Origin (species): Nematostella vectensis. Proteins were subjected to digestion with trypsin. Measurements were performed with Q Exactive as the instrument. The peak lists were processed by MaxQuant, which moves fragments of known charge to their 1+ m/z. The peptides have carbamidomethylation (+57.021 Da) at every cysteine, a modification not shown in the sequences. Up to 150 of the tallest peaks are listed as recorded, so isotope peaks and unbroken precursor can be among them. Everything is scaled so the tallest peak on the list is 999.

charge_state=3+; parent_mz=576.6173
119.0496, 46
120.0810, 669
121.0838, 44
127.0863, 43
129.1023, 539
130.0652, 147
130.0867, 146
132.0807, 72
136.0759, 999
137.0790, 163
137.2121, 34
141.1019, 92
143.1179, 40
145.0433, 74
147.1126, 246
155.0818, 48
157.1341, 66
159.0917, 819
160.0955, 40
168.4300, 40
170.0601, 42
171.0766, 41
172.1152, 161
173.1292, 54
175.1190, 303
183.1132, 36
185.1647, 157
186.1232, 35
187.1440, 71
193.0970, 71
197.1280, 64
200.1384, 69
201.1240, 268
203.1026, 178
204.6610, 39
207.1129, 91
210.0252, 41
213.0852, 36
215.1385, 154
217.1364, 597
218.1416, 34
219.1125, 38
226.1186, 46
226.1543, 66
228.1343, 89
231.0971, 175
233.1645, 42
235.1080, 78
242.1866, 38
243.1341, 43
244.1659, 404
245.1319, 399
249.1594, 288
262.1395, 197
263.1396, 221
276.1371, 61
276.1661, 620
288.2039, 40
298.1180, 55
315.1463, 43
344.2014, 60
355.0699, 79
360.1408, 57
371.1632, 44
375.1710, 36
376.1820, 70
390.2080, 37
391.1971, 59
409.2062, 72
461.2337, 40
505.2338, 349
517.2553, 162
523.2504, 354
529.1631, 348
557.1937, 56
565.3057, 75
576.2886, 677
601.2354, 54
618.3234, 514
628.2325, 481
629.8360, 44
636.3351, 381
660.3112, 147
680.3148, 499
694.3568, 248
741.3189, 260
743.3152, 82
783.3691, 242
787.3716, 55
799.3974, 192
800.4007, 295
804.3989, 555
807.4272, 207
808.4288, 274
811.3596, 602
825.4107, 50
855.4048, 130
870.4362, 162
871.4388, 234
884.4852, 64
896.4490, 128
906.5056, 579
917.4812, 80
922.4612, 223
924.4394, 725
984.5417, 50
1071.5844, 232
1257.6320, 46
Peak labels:
175.1190 → y1
276.1661 → y2
391.1971 → y3
505.2338 → y4
618.3234 → y5
804.3989 → y6
917.4812 → y7
517.2553 → b5
680.3148 → b6
811.3596 → b7
924.4394 → b8
787.3716 → y6-NH3
896.4490 → a8
136.0759 → Imm-Y
159.0917 → Imm-W
137.0790 → Imm-Y M+1
160.0955 → Imm-W M+1
Leading candidate: RAMSAYMLWLNDTR
Match confidence: 0.99
Molecular formula: C75H118N22O21S2; Calculated monoisotopic mass: 1726.8283 Da; Error: +1.0 ppm; Protein: HMG box domain-containing protein (NEMVEDRAFT_v1g59568, A7SAG5); Organism: Nematostella vectensis; Neutral mass: 1726.830 Da